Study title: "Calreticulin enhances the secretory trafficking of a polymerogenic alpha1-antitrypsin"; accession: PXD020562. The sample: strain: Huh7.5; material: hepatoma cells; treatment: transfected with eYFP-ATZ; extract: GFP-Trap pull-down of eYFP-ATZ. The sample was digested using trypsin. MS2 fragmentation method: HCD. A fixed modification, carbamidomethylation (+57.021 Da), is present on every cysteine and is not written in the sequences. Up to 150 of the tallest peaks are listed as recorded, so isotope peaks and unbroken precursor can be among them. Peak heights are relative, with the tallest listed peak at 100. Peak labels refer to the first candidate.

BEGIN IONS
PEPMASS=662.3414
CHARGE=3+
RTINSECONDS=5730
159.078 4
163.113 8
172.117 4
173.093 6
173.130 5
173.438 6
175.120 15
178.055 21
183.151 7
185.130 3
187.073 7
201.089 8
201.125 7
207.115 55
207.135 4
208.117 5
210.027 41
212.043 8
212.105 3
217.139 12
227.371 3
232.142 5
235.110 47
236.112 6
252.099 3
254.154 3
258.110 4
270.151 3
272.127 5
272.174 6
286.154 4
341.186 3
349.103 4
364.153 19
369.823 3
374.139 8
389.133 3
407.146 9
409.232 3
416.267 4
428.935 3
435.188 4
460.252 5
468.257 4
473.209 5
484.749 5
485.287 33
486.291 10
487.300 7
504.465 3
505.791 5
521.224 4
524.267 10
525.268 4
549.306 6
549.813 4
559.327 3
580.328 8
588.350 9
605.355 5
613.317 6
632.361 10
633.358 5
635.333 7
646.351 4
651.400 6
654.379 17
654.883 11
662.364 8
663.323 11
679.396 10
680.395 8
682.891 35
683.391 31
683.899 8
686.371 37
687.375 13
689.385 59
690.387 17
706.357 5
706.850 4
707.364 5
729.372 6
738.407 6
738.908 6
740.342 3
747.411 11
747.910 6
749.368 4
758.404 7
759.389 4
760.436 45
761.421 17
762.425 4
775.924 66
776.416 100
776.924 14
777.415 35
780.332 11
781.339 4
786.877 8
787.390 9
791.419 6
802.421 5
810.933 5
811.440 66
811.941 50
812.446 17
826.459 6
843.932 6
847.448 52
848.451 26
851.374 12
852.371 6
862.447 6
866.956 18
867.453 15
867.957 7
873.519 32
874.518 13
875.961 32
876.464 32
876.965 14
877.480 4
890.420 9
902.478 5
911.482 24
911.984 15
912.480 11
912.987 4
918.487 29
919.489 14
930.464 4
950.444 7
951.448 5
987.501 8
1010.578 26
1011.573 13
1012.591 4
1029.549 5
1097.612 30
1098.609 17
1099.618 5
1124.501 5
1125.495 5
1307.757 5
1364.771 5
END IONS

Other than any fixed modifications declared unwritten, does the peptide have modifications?
No, none to report.

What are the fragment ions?
m/z 175.120: y1
m/z 416.267: y3
m/z 588.350: y5
m/z 760.436: y7
m/z 873.519: y8
m/z 1010.578: y9
m/z 505.791: y9++
m/z 1097.612: y10
m/z 549.306: y10++
m/z 1307.757: y12
m/z 654.379: y12++
m/z 1364.771: y13
m/z 682.891: y13++
m/z 747.411: y14++
m/z 775.924: y15++
m/z 811.440: y16++
m/z 875.961: y17++
m/z 911.482: y18++
m/z 235.110: b2
m/z 364.153: b3
m/z 435.188: b4
m/z 286.154: y2-NH3
m/z 738.407: y14-H2O++
m/z 866.956: y17-H2O++
m/z 902.478: y18-H2O++
m/z 207.115: a2
m/z 159.078: int(GE-CO)
m/z 173.093: int(AT)
m/z 173.130: int(IS-CO)
m/z 185.130: int(LA)
m/z 187.073: int(GE)
m/z 201.089: int(AE)
m/z 201.125: int(IS)
m/z 258.110: int(EAG)
m/z 272.127: int(AEA)
m/z 208.117: a2 iso1
m/z 236.112: b2 iso1
m/z 654.883: y12++ iso1
m/z 683.391: y13++ iso1
m/z 683.899: y13++ iso2
m/z 738.908: y14-H2O++ iso1
m/z 747.910: y14++ iso1
m/z 811.941: y16++ iso1
m/z 812.446: y16++ iso2
m/z 867.453: y17-H2O++ iso1
m/z 867.957: y17-H2O++ iso2
m/z 874.518: y8 iso1
m/z 876.464: y17++ iso1
m/z 876.965: y17++ iso2
m/z 911.984: y18++ iso1
m/z 912.480: y18++ iso2
m/z 912.987: y18++ iso3
m/z 1011.573: y9 iso1
m/z 1098.609: y10 iso1
m/z 1099.618: y10 iso2

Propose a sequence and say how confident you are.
{"YAEAGEGPISHLATTALQR": "99%"}

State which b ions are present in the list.
b2, b3 and b4.

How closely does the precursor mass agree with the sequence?
The theoretical m/z is 662.3411, which gives an error of +0.5 ppm.